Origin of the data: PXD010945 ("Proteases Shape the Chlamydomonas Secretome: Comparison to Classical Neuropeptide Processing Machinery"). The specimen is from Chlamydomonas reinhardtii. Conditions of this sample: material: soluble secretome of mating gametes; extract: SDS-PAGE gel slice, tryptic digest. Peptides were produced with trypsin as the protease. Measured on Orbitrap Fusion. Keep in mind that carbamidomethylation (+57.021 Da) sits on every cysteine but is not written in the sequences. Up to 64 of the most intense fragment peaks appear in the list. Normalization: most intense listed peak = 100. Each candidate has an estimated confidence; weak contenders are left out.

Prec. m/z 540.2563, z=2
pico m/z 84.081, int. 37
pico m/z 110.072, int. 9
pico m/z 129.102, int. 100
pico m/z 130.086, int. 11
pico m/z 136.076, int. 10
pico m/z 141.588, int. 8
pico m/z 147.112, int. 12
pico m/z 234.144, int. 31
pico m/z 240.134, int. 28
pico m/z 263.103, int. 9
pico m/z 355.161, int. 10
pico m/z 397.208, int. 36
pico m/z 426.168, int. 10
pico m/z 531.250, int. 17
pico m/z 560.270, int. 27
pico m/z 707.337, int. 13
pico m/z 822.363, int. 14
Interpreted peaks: y1 (147.112), y2 (234.144), y3 (397.208), y4 (560.270), y5 (707.337), y6 (822.363), y1-H2O (129.102), y1-NH3 (130.086), b2-H2O (240.134), b3-H2O (355.161), p-H2O(2+) (531.250), internal DF (263.103), internal DFY (426.168), imm. K-NH3 (84.081), imm. Y (136.076)
Sequences that fit:
  EKDFYYSK - high
Elemental formula: C51H70N10O16
Theoretical neutral mass: 1078.4971 Da
Mass error: +0.9 ppm
Matched intensity: 96%
Bond coverage: 6 of 7
Protein match: Microtubule-associated protein EB1 (CHLRE_17g741200v5, Q84TR5)
Taxon: Chlamydomonas reinhardtii